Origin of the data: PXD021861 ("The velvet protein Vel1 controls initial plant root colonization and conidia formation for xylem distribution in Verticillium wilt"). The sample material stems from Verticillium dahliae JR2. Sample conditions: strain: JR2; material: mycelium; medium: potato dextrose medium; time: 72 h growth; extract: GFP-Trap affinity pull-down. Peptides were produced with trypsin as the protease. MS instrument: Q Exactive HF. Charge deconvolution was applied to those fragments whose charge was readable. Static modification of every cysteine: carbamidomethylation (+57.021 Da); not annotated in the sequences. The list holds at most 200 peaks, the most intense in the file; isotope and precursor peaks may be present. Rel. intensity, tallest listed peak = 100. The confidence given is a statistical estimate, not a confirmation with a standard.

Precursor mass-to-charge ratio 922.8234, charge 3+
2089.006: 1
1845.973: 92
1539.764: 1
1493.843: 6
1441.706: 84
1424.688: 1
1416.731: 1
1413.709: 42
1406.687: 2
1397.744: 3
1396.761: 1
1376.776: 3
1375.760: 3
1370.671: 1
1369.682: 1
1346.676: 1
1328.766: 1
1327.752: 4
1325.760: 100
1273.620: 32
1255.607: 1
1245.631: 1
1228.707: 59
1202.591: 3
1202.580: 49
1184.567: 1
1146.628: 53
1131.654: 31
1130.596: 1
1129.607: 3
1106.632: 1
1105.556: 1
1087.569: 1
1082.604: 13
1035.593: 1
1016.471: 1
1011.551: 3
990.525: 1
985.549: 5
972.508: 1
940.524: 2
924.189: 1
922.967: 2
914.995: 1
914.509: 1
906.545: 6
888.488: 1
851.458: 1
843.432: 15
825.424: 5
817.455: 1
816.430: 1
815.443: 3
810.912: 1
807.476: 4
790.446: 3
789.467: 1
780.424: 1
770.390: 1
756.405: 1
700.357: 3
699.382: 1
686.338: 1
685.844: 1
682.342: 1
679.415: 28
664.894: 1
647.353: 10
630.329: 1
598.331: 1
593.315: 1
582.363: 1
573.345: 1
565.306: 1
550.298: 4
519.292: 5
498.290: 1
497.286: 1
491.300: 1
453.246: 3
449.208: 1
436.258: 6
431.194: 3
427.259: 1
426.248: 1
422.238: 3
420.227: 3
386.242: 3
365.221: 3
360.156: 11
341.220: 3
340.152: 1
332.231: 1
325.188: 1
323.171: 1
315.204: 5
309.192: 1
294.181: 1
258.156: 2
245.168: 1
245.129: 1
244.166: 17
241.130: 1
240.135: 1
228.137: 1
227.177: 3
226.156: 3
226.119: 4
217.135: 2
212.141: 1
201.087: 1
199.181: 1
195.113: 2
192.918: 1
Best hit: TRPAATTGSPFDAPAPPPQVQPPVAAPK
Certainty: 99%
Alternatives: none
Error: -0.6 ppm
Explained intensity: 71%
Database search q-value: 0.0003
Protein: EF hand domain-containing protein (BJF96_g4904, A0A2J8FRU8)
Protein positions: 386-413
Matched peaks: 195.113 int(PP), 217.135 int(PF-CO), 226.119 int(PQ), 226.156 y2-H2O, 228.137 int(QV), 240.135 int(PAA), 241.130 b2-NH3, 244.166 y2, 245.129 int(PF), 245.168 y2 13C, 258.156 b2, 294.181 int(PPV), 315.204 y3, 323.171 int(PPQ), 325.188 int(PQV), 360.156 int(PFD), 365.221 int(PPVA), 386.242 y4, 420.227 int(PPPQ), 422.238 int(PPQV), 426.248 b4, 431.194 int(PFDA), 436.258 int(PPVAA), 453.246 int(PQVQ), 497.286 b5, 519.292 int(PPPQV), 550.298 int(PPQVQ), 582.363 y6, 598.331 b6, 647.353 int(PPPQVQ), 679.415 y7, 685.844 b14²⁺, 699.382 b7, 756.405 b8, 790.446 y8-NH3, 807.476 y8, 815.443 a9, 825.424 b9-H2O, 843.432 b9, 906.545 y9, 1087.569 b11, 1131.654 y11, 1184.567 b12-H2O, 1202.580 b12, 1228.707 y12, 1245.631 a13, 1255.607 b13-H2O, 1273.620 b13, 1325.760 y13, 1413.709 a15, 1424.688 b15-NH3, 1441.706 b15, 1493.843 y15